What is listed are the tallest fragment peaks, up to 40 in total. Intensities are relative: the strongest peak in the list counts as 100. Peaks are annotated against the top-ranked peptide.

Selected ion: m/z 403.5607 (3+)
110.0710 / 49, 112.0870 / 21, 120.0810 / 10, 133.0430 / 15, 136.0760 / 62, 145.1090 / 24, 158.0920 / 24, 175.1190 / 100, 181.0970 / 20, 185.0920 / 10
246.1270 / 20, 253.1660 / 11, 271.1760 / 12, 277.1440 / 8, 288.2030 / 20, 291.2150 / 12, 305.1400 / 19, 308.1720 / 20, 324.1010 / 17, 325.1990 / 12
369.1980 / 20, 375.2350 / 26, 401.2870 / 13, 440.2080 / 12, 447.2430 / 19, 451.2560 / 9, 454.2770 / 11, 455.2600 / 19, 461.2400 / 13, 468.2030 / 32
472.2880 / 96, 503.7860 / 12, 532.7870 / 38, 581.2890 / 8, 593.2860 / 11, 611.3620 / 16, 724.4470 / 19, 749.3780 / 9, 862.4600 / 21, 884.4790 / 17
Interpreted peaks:
- 175.1190: y1
- 472.2880: y4
- 136.0760: imm(Y)
- 468.2030: b2
- 375.2350: y3
- 145.1090: intact tag
- 158.0920: y1-NH3
- 112.0870: imm(R-NH3)
- 369.1980: b4^2+
- 288.2030: y2
- 308.1720: b1
- 724.4470: y6-NH3
- 455.2600: y4-NH3
- 884.4790: y7-NH3
- 611.3620: y5-NH3
- 133.0430: imm(C(cam))
- 461.2400: b6^2+
- 440.2080: a2
- 271.1760: y2-NH3
- 454.2770: y4-H2O
- 185.0920: internal PS
- 451.2560: y7^2+
- 581.2890: b3
Peptide matches:
  [iTRAQ4plex]-YC[Carbamidomethyl]LRPSLR (99%)
Modifications: an iTRAQ 4-plex tag on the N-terminus and carbamidomethylation on C2 | Chemical formula: C50[13C]3H89N16[15N]O13S | Theoretical neutral mass: 1207.6617 Da | Explained intensity: 67% | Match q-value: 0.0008 | Species: Mus musculus | Specificity: one end was not made by the enzyme

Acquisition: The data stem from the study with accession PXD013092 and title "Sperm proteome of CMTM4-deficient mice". The specimen is from Mus musculus. Sample conditions: material: sperm; itraq mix: Cmtm4 knockout and wild type. The peptides result from digestion with trypsin. MS/MS acquired on Q Exactive.